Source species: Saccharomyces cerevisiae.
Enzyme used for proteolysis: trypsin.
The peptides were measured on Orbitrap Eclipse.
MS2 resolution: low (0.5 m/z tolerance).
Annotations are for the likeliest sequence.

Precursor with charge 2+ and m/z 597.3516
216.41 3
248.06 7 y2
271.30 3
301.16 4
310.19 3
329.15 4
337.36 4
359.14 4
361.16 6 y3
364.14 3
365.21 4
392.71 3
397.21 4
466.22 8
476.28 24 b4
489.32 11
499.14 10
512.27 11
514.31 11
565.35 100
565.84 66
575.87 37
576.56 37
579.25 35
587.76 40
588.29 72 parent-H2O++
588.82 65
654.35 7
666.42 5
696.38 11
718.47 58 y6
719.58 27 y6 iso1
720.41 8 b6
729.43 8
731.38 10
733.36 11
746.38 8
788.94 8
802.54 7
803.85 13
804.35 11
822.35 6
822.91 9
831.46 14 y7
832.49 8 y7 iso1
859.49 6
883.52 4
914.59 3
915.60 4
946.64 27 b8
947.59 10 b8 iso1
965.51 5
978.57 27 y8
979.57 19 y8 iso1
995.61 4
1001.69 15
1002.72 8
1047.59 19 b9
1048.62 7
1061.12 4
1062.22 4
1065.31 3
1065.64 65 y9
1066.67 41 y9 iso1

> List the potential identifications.
* KSFLPM[+15.9949]IITK	confident

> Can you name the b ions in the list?
b4, b6, b8 and b9.

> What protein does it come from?
General transcription and DNA repair factor IIH helicase subunit XPD/RAD3 (RAD3, P06839), residues 490 to 499.